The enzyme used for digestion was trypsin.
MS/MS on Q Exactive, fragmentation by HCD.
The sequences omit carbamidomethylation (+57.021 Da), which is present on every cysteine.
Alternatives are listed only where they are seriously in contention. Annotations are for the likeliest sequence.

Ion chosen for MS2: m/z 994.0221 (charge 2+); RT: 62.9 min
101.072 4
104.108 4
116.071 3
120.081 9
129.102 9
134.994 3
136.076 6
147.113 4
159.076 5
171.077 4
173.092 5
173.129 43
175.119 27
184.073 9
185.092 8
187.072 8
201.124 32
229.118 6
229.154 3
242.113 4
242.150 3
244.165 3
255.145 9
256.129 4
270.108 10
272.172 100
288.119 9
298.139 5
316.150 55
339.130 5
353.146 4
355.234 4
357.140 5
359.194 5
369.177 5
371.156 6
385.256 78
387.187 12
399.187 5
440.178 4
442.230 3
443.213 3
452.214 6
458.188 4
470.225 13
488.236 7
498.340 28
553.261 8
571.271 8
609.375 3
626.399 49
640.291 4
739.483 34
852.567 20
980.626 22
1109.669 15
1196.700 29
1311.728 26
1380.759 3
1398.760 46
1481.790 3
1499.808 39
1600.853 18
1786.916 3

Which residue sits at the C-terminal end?
Arginine (R).

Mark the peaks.
101.072	imm. Q
159.076	int(DA-28)
173.092	int(AT)
173.129	a2
175.119	y1
187.072	int(DA)
201.124	b2
229.118	int(LD)
242.150	int(QL)
255.145	y2-17
270.108	int(DAT-18)
272.172	y2
288.119	int(DAT)
298.139	b3-18
316.150	b3
355.234	int(QLL)
359.194	a4
369.177	b4-18
385.256	y3
387.187	b4
470.225	b5-18
488.236	b5
498.340	y4
571.271	b6-18
609.375	y5-17
626.399	y5
739.483	y6
852.567	y7
980.626	y8
1109.669	y9
1196.700	y10
1311.728	y11
1380.759	y12-18
1398.760	y12
1481.790	y13-18
1499.808	y13
1600.853	y14
1786.916	y16

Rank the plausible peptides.
SLDATTSDSEQLLQILPR
Conf.: very strong